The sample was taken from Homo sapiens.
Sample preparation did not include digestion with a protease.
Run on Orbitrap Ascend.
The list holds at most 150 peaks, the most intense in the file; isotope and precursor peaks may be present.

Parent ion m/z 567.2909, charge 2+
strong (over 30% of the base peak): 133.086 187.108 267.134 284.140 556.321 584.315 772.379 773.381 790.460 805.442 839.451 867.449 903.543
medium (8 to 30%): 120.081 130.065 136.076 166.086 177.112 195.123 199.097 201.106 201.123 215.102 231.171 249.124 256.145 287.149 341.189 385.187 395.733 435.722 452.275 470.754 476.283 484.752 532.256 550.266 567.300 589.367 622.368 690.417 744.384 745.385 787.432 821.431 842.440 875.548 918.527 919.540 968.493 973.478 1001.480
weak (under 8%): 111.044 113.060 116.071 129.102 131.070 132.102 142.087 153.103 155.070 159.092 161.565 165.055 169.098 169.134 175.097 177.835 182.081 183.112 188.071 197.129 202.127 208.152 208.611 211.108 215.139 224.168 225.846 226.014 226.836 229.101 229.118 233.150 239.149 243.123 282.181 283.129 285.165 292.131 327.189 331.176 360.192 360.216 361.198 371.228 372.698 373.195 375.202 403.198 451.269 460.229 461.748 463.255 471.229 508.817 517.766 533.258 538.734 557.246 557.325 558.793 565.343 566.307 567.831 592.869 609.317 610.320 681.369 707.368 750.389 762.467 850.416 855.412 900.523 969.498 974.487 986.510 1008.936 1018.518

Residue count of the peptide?
It has 9 residues.

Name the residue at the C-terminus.
F, that is, phenylalanine.

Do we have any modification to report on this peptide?
No, there is none to report.

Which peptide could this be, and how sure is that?
QREGIPWTF - firm, 99%

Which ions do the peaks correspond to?
imm. F at 120.081, imm. W at 159.092, y1 at 166.086, y2-H2O at 249.124, y2 at 267.134, b2 at 285.165, b6++ at 341.189, internal-PWT at 385.187, b4 at 471.229, b8++ at 484.752, y4-H2O at 532.256, y4-H2O M+1 at 533.258, y4 at 550.266, a5 at 556.321, a5 M+1 at 557.325, b5 at 584.315, b6 at 681.369, a7 at 839.451, b7-NH3 at 850.416, b7 at 867.449, b8 at 968.493, b8 M+1 at 969.498

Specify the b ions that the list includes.
b2, b4, b5, b6, b7 and b8.